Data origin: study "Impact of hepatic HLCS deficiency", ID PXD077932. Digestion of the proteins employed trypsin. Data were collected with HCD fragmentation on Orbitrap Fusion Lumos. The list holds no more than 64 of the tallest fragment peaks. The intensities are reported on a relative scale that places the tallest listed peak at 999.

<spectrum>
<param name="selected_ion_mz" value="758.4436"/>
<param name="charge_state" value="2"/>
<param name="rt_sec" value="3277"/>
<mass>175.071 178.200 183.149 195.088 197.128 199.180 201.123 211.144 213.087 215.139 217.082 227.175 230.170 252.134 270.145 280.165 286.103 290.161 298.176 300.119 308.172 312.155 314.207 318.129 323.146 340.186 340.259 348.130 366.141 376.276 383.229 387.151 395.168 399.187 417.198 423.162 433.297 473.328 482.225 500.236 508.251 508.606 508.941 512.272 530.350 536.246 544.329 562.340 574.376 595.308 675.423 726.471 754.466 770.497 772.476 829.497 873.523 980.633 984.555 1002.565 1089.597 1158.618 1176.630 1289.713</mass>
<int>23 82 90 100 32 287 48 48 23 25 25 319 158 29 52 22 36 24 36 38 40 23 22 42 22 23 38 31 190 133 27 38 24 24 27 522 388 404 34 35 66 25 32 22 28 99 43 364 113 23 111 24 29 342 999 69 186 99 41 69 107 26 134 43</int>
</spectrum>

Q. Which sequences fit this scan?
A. LLLSSETPIEGK(+229.16)
Confidence: 99%

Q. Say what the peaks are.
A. 772.48 (y5) | 433.30 (y2) | 562.34 (y3) | 227.18 (b2) | 199.18 (a2) | 873.52 (y6) | 230.17 (whole tag) | 1176.63 (y9) | 376.28 (y1) | 675.42 (y4) | 1089.60 (y8) | 183.15 (internal PI-CO) | 1002.57 (y7) | 201.12 (internal LS) | 211.14 (internal PI) | 1289.71 (y10) | 544.33 (y3-H2O) | 318.13 (internal SET) | 984.56 (y7-H2O) | 340.26 (b3) | 300.12 (internal SET-H2O) | 754.47 (y5-H2O) | 417.20 (internal LSSE) | 1158.62 (y9-H2O) | 217.08 (internal SE) | 175.07 (internal SS) | 340.19 (internal PIE) | 314.21 (internal LLS)

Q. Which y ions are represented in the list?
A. y1, y2, y3, y4, y5, y6, y7, y8, y9 and y10.

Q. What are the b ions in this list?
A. b2 and b3.

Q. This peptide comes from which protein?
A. Adipocyte plasma membrane-associated protein (Apmap, Q9D7N9), residues 183 to 194.